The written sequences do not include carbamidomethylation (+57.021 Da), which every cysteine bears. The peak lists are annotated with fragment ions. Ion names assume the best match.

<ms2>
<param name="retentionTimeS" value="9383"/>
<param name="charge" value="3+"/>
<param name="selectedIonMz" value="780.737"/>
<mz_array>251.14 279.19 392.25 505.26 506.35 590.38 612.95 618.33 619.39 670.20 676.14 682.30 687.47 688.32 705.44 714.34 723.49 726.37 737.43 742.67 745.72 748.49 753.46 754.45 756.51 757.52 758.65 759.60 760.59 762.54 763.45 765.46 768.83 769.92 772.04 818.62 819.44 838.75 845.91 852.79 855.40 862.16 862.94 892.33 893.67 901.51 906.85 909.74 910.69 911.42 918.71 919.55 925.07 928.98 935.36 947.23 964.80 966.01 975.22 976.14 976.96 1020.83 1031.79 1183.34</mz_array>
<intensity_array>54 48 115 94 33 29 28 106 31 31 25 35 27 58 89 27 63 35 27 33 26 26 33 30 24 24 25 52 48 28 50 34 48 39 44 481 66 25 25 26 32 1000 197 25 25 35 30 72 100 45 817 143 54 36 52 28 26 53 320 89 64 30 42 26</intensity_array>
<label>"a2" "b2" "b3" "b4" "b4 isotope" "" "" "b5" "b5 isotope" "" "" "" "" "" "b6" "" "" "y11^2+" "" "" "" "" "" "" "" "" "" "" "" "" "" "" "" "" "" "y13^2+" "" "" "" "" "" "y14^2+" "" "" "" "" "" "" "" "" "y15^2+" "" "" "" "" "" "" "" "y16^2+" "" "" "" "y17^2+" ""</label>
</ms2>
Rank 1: DYLLLSPSQNIDEILQHWR (prob. 90%)
Modified residues: none
Molecular formula: C106H162N28O32
Calculated monoisotopic mass: 2339.1910 Da
From protein: Calcium-binding mitochondrial carrier protein SCaMC-2 (CGI_10017741, K1QR48)
Location: 142-160
Observed mass: 2339.189 Da

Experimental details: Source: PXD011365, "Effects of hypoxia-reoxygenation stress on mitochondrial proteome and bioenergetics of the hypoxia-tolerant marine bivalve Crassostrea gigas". Sampled organism(s): Magallana gigas. Sample conditions: material: gill mitochondria; extract: phosphoprotein-enriched mitochondrial proteins. The sample was digested using trypsin. For these spectra the fragmentation method was CID. MS2 resolution: low (0.5 m/z tolerance).